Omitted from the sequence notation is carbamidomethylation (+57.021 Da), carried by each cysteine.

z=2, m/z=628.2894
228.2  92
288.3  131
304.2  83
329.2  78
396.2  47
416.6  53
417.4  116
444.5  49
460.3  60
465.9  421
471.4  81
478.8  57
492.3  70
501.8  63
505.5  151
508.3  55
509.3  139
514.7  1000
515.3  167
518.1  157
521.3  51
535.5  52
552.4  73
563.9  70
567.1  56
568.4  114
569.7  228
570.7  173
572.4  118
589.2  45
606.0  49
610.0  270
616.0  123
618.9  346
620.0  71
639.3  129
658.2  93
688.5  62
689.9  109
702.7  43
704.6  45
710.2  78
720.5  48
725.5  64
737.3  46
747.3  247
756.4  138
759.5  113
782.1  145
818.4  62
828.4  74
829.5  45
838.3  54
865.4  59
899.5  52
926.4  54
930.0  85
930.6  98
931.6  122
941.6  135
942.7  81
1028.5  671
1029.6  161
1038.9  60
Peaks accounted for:
| m/z | ion |
|---|---|
| 304.2 | y2 |
| 747.3 | y5 |
| 818.4 | y6 |
| 931.6 | y7 |
| 1028.5 | y8 |
| 514.7 | y8++ |
| 228.2 | b2 |
| 509.3 | b5 |
| 720.5 | y6-H3PO4 |
| 417.4 | y7-H3PO4++ |
| 930.6 | y8-H3PO4 |
| 465.9 | y8-H3PO4++ |
| 492.3 | b5-NH3 |
| 725.5 | b7-H3PO4 |
| 618.9 | parent-H2O++ |
| 1029.6 | y8 isotope |
Best hit: INPLAS[+79.9663]FEER
Match confidence: almost certain, 99%
Other candidates: none
Molecular formula: C52H83N14O20P | Monoisotopic mass: 1254.5646 Da | Error: -0.3 ppm | Explained intensity: 46% | Cleavages seen: 5 of 9 | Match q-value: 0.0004 | Stretches of unproven order: I1-N2, S6-E8, E9-R10

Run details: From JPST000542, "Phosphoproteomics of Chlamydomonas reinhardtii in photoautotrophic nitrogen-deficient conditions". Sample conditions: organism: Chlamydomonas reinhardtii; material: cells; medium: photoautotrophic, nitrogen-deficient, air with 5% CO2. The peptides result from digestion with trypsin. Recorded on LTQ Orbitrap. Fragment m/z values are accurate only to about 0.5.